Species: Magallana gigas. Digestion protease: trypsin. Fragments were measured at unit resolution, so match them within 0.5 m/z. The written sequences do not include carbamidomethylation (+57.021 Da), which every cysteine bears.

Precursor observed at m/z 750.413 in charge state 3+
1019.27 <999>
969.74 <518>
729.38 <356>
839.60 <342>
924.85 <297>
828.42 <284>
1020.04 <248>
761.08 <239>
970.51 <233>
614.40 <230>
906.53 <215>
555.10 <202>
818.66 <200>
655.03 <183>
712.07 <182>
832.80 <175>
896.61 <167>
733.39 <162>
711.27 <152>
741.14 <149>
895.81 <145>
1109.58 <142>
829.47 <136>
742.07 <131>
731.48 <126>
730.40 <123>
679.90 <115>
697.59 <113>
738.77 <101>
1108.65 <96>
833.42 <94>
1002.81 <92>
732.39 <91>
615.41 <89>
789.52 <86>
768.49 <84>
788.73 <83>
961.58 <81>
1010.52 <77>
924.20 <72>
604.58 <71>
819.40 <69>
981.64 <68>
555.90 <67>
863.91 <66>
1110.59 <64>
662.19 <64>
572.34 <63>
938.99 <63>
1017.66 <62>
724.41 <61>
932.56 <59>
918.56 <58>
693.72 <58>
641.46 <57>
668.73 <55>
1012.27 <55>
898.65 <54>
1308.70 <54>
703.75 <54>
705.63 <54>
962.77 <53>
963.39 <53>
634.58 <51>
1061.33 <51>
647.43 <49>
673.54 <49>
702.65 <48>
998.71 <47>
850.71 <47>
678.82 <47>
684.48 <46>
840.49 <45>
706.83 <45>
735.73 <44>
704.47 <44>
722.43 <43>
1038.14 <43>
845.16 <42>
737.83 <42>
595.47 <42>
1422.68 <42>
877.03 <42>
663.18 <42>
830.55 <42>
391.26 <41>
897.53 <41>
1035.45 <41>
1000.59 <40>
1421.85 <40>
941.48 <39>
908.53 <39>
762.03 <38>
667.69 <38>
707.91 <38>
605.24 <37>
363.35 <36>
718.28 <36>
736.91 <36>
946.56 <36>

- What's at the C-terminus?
  Arginine, i.e. R.

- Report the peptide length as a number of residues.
  The peptide has 21 residues.

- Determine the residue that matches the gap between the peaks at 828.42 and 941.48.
  The gap comes to 113.06. The residue that fits is leucine or isoleucine (L/I), residue mass 113.08.

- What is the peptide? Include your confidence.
  VIVFLTDGHPTAGIVDPTQIR
Reliability: firm

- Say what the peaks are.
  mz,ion
572.34,b5+
614.40,y5+
615.41,y5+ isotope
634.58,y12++
655.03,b13++
673.54,b6+
679.90,y19+++
711.27,b14++ or y6-H2O+
729.38,y6+
730.40,y6+ isotope
731.48,y14++
761.08,b15++
788.73,y15++ or b7+
818.66,b16++
828.42,y7+
829.47,y7+ isotope
839.60,y16++
895.81,y17++
941.48,y8+
969.74,y18++
998.71,y9+
1019.27,y19++
1038.14,b20++
1308.70,b13+
1421.85,b14+
1422.68,b14+ isotope

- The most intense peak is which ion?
  The peak at m/z 1019.27 is the ion y19++, which here means the last 19 residues (VFLTDGHPTAGIVDPTQIR), charge 2+.

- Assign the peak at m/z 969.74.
  Assignment for m/z 969.74: y18++, i.e. the last 18 residues (FLTDGHPTAGIVDPTQIR), charge 2+.